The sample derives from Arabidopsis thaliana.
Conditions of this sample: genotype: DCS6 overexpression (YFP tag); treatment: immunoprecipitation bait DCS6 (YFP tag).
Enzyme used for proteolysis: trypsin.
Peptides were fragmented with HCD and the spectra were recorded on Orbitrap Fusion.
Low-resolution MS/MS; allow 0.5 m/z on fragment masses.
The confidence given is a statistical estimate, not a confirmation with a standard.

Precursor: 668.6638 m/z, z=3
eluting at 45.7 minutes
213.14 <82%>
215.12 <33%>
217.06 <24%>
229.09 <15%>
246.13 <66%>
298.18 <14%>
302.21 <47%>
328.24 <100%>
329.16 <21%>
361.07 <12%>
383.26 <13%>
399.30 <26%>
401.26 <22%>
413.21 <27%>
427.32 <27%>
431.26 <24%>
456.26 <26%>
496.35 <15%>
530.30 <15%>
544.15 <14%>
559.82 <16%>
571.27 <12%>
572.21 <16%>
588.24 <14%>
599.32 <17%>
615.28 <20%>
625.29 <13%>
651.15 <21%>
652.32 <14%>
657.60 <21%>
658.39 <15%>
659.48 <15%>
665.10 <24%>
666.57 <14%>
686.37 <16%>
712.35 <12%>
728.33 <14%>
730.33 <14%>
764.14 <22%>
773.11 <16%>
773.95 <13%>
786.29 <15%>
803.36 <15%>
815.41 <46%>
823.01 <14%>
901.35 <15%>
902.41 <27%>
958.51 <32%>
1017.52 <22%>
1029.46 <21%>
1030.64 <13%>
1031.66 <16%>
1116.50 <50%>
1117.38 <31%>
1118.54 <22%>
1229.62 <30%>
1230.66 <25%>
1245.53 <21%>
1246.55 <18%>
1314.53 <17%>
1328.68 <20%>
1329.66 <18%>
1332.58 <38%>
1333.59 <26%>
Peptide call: IVDVSESAGDKQVESVDVQ [0.99]
Molecular formula: C83H138N22O35
Calculated monoisotopic mass: 2002.9695 Da
Mass error: +0.0 ppm
Explained intensity: 38%
Bond coverage: 10 of 18
Precursor neutral mass: 2002.970 Da
Order not fixed by the main ion series: I1-V2, S5-S7, A8-D10, K11-Q12, E14-S15, V18-Q19
Peak annotations: 328.24 (b3) | 213.14 (b2) | 246.13 (y2) | 1229.62 (b12) | 427.32 (b4) | 399.30 (a4) | 1230.66 (b12 M+1) | 665.10 (b13^2+) | 764.14 (b15-H2O^2+) | 1328.68 (b13) | 615.28 (b12^2+) | 1329.66 (b13 M+1) | 1031.66 (y9) | 773.11 (b15^2+) | 530.30 (y5-NH3) | 229.09 (y2-NH3) | 496.35 (b5-H2O) | 730.33 (b7) | 361.07 (y3) | 712.35 (b7-H2O)